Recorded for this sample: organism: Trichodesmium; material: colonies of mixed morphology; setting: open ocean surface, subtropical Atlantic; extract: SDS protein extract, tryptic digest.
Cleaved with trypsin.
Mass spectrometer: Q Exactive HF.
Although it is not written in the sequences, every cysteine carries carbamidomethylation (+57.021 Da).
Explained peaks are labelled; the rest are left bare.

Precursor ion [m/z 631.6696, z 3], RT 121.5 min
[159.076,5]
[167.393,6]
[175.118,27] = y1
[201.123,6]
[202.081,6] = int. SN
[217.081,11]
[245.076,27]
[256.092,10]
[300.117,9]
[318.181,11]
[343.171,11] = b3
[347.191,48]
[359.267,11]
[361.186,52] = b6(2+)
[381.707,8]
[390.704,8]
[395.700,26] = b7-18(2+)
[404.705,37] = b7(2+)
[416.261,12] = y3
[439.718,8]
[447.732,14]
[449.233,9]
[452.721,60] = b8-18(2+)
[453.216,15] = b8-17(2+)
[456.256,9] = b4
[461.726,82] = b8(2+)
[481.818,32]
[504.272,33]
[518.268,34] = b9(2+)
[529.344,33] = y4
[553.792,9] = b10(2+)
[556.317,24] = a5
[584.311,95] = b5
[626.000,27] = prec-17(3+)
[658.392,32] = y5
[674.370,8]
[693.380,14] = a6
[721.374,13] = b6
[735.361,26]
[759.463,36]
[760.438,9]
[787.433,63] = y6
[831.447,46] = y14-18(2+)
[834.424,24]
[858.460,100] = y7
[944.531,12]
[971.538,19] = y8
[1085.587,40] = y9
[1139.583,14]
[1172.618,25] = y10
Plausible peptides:
  GREIQHSNLAEELLQR, almost certain
Chemical formula: C79H133N27O27; Error: +0.3 ppm; Bonds covered: 12 of 15; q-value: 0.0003; Measured neutral mass: 1891.987 Da